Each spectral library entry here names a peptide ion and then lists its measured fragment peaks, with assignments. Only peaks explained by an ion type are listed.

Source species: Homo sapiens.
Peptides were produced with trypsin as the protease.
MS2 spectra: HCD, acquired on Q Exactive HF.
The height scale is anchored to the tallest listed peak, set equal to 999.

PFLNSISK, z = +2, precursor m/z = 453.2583
70.066:999 "immonium P"; 84.081:226 "immonium K-NH3"; 86.097:719 "immonium L/I"; 87.056:29 "immonium N"; 120.081:248 "immonium F";
129.102:328 "y1-H2O"; 130.087:135 "y1-NH3"; 147.113:211 "y1"; 173.129:38 "internal-SI-CO"; 201.124:61 "internal-SI";
216.136:33 "y2-H2O"; 217.134:368 "a2"; 228.135:51 "internal-LN"; 233.165:43 "internal-FL-CO"; 234.144:150 "y2";
245.130:144 "b2"; 261.159:44 "internal-FL"; 297.156:61 "internal-LNS-H2O"; 315.163:91 "internal-LNS"; 347.228:51 "y3";
434.260:63 "y4"; 462.235:28 "internal-FLNS"; 548.305:74 "y5"; 661.388:136 "y6"; 808.456:72 "y7"
Chance of being right: 0.99